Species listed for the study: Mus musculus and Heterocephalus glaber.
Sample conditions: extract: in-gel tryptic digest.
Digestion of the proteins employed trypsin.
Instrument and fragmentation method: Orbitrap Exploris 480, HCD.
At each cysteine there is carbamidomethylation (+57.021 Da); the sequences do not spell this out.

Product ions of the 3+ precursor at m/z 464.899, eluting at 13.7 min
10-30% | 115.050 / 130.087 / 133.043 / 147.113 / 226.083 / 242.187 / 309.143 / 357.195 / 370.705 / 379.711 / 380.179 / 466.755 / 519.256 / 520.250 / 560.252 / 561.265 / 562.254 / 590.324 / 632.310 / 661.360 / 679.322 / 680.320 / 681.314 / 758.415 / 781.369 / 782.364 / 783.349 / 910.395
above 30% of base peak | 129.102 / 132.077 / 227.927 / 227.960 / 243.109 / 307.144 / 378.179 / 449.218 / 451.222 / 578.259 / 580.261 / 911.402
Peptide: NQLKETTEAACK, probability 99%
Mods: only the fixed ones | Molecular formula: C56H97N17O22S | Bonds covered: 7 of 11 | Protein: Glutathione S-transferase kappa (Gstk1, A0AAX6RII6) | Measured neutral mass: 1391.675 Da | Order not shown by the fragments: N1-Q2, K4-T7
Labelled peaks:
ion	m/z
y1-H2O	129.102
y1-NH3	130.087
C(cam) immonium	133.043
y1	147.113
b2-NH3	226.083
b2	243.109
y2	307.144
y3	378.179
y4	449.218
y9++	519.256
y5-H2O	560.252
y5	578.259